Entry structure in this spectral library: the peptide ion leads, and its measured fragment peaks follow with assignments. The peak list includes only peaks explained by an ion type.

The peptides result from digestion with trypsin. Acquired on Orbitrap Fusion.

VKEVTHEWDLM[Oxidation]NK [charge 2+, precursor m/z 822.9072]
    228.170  283 b2+
    244.129  268 y2-NH3+
    261.155  237 y2+
    344.194  215 y3-CH4SO+
    357.212  640 b3+
    408.191  233 y3+
    457.277  277 y4-CH4SO+
    521.274  679 y4+
    636.302  251 y5+
    773.369  229 y12++
    790.904  1000 prec-CH4SO++
    1088.482  526 y8+
    1124.541  580 b9+
    1125.528  620 y9-CH4SO+
    1189.545  288 y9+
    1190.552  321 y9+ 13C
    1237.625  226 b10+
    1417.635  240 y11+
Match confidence: near certain

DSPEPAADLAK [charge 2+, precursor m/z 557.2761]
    175.071  145 a2+
    201.123  87 y2-NH3+
    203.066  27 b2+
    218.149  27 y2+
    240.133  79 PAA internal
    258.107  22 AAD internal
    282.108  89 b3-H2O+
    300.155  21 ADL internal
    331.233  68 y3+
    343.197  230 y7++
    355.159  175 PAAD internal
    456.246  29 y9++
    468.243  132 PAADL internal
    517.295  39 y5+
    539.281  72 PAADLA internal
    588.333  87 y6+
    685.386  1000 y7+
    796.416  85 y8-H2O+
    814.427  66 y8+
    911.477  63 y9+
Match confidence: near certain